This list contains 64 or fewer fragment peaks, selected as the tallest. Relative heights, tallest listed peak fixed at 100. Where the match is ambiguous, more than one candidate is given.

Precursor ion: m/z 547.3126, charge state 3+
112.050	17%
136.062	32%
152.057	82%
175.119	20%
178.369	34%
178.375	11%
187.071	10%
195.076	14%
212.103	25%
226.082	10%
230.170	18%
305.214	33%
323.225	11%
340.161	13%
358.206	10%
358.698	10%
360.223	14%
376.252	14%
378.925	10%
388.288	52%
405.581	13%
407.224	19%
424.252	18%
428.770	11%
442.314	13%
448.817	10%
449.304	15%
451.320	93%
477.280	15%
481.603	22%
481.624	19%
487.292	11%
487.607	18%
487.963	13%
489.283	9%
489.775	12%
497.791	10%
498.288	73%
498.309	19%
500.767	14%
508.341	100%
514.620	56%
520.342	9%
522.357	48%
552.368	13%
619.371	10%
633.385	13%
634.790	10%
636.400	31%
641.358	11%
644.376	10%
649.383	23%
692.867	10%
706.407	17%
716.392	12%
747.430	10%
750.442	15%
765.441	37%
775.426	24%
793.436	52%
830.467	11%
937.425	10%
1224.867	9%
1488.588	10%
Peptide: K[TMTpro]SEGSPNQGK[TMTpro]
Confidence: fairly high, 90%
Next best: [TMTpro]-KSEGSPNQGK[TMTpro] - very low, 5%
Modifications: a TMTpro tag on K1 and a TMTpro tag on K10 | Calculated monoisotopic mass: 1638.9186 Da | Protein match: Ribosome-binding protein 1 (Rrbp1, Q99PL5) | Position in protein: 762-771 | Order not fixed by the main ion series: K1-S2
Peak assignments (top candidate):
451.320	y1
508.341	y2
636.400	y3
750.442	y4
424.252	y5(2+)
520.342	b2
649.383	b3
706.407	b4
793.436	b5
619.371	y3-NH3
830.467	y5-NH3
775.426	b5-H2O
765.441	a5
340.161	int. PNQ
305.214	cleaved tag

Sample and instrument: Sample: Mus musculus. Recorded for this sample: material: pancreas tissue; extract: phosphopeptide enrichment (Fe-NTA). Peptides were produced with trypsin as the protease. Instrument = Orbitrap Fusion Lumos; fragmentation = HCD.